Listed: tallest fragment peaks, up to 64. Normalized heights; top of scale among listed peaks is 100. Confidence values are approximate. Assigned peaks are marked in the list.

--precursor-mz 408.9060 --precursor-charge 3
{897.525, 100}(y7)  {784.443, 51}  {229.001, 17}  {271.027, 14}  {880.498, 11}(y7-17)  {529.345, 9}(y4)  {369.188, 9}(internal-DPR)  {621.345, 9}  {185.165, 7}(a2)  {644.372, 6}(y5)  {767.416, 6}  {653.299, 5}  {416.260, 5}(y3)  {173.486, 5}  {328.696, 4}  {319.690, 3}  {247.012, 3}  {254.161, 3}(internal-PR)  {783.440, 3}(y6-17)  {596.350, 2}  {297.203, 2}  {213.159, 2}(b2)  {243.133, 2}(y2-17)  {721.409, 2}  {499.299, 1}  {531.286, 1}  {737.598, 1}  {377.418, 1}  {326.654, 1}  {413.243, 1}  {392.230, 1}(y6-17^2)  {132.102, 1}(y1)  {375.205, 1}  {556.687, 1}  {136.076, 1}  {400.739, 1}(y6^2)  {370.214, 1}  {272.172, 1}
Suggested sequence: VLDPRDLRQL
Confidence in the match: firm
Alternative assignments: none
Mods: none; Molecular formula: C53H93N17O16; Calculated mass: 1223.6986 Da; Intensity explained: 54%; Cleavages seen: 7 of 9; Precursor neutral mass: 1223.696 Da

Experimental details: Source species: Homo sapiens. Conditions of this sample: run type: fraction series; strain: SK-N-MC expressing HLA-A*02:01; material: cells; health: Ewing sarcoma; treatment: untreated; extract: HLA class I peptides (bb7.2 immunoprecipitation); fraction: 10. Keep in mind that nobody digested this sample with a protease before measuring it. The mass spectrometer was Orbitrap Fusion.